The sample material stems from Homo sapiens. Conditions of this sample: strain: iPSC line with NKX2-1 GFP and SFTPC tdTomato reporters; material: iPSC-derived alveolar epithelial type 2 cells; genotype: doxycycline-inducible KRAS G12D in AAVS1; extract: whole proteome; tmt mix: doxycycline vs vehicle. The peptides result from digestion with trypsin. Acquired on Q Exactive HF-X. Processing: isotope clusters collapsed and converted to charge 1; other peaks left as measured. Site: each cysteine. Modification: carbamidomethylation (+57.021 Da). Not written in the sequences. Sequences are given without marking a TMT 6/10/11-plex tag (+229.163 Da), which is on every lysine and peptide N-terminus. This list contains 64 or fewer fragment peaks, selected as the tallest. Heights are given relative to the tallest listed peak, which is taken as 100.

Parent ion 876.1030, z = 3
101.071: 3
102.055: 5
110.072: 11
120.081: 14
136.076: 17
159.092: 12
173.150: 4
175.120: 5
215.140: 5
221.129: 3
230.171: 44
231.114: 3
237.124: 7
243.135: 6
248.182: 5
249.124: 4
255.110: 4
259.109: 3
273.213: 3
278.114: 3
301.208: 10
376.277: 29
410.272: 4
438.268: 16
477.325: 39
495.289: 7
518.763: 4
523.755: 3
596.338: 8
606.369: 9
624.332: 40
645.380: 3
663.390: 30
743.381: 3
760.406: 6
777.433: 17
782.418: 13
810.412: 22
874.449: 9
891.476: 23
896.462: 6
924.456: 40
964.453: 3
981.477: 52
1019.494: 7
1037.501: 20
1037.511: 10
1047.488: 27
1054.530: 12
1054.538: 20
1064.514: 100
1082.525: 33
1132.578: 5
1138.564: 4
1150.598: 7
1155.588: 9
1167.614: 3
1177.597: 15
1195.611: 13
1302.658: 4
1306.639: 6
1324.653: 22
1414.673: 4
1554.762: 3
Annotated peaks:
376.277: y1
477.325: y2
606.369: y3
663.390: y4
777.433: y5
891.476: y6
1054.538: y7
1155.588: y8
1302.658: y9
301.208: b1
438.268: b2
495.289: b3
624.332: b4
810.412: b5
924.456: b6
981.477: b7
1082.525: b8
1195.611: b9
1324.653: b10
645.380: y4-18
760.406: y5-17
874.449: y6-17
1037.511: y7-17
518.763: y7-18(2+)
1138.564: y8-17
1414.673: y10-17
964.453: b7-17
1064.514: b8-18
1177.597: b9-18
1306.639: b10-18
1554.762: b12-18
273.213: a1
410.272: a2
596.338: a4
782.418: a5
896.462: a6
1054.530: a8
1167.614: a9
215.140: int TL
221.129: int FT-28
231.114: int FT-18
243.135: int LE
249.124: int FT
278.114: int YN
102.055: immonium E
110.072: immonium H
120.081: immonium F
136.076: immonium Y
159.092: immonium W
230.171: intact tag
Putative IDs:
- AHGEWNGTLEFTYNNGETK [very high, 99%]
Formula: C111[13C]8H174N28[15N]2O37 | Theoretical neutral mass: 2625.2865 Da | Share of listed intensity explained: 88% | Backbone bonds with an ion: 18 of 18 | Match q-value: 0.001 | Protein's organism: Homo sapiens